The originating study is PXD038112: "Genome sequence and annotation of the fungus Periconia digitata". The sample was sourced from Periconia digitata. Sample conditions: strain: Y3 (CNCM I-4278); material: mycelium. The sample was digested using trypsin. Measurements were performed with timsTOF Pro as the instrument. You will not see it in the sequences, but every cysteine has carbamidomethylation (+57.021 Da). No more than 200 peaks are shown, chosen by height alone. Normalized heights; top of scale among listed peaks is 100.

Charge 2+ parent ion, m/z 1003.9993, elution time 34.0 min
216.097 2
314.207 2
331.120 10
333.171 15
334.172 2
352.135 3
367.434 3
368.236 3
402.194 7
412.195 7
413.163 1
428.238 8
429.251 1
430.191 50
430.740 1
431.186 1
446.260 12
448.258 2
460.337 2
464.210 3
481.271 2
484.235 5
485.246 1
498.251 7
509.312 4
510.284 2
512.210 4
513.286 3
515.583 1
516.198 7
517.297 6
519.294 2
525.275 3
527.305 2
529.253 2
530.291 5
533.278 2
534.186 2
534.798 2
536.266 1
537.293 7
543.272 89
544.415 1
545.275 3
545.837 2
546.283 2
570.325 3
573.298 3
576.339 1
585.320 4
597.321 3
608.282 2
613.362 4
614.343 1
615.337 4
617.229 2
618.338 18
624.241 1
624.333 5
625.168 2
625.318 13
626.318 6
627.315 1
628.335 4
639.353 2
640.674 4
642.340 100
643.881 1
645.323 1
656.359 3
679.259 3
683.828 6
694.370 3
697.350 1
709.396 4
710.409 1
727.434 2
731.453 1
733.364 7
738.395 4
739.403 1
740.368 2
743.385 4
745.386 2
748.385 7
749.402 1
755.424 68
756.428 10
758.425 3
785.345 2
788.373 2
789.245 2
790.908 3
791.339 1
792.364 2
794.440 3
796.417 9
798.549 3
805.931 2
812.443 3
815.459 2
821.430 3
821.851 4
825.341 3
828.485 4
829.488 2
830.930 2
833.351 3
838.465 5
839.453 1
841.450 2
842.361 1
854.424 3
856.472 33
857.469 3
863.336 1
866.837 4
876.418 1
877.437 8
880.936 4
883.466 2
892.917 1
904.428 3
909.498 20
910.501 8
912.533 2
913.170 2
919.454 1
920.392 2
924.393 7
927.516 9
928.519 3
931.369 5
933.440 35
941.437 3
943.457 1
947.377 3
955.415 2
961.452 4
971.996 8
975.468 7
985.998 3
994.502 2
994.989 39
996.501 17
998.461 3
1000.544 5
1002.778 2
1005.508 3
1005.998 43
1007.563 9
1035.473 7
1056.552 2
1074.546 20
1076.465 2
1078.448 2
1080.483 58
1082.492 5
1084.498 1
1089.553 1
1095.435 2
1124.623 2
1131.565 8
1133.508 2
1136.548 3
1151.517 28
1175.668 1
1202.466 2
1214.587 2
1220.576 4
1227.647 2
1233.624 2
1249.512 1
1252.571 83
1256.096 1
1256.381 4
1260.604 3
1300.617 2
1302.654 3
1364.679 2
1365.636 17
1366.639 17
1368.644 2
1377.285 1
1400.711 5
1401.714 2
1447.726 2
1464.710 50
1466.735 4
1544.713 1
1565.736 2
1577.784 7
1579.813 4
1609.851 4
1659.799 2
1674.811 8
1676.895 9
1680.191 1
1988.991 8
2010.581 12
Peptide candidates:
#1 DTNVIVLTAM(ox)GEETAIDAK (prob. 99%)
Elemental formula: C84H143N21O33S
Theoretical neutral mass: 2005.9878 Da
Precursor error: -1.9 ppm
Explained intensity: 65%
Peak annotations:
216.097: internal TN
314.207: internal VLT
331.120: b3
333.171: y3
334.172: y3 M+1
402.194: a4
413.163: b4-NH3
430.191: b4
446.260: y4
517.297: y5
525.275: b5-H2O
543.272: b5
614.343: a6
618.338: y6
624.333: b6-H2O
625.318: b6-NH3
626.318: b6-NH3 M+1
642.340: b6
727.434: a7
738.395: b7-NH3
739.403: b7-NH3 M+1
755.424: b7
756.428: b7 M+1
838.465: b8-H2O
839.453: b8-NH3
856.472: b8
857.469: b8 M+1
876.418: y8
909.498: b9-H2O
910.501: b9-H2O M+1
927.516: b9
928.519: b9 M+1
933.440: y9
971.996: prec-CH4SO++
994.989: prec-H2O++
1056.552: b10-H2O
1074.546: b10
1080.483: y10
1131.565: b11
1133.508: y11-H2O
1151.517: y11
1252.571: y12
1260.604: b12
1365.636: y13
1366.639: y13 M+1
1400.711: y14-CH4SO
1401.714: y14-CH4SO M+1
1464.710: y14
1544.713: b15-NH3
1577.784: y15
1674.811: b16
1676.895: y16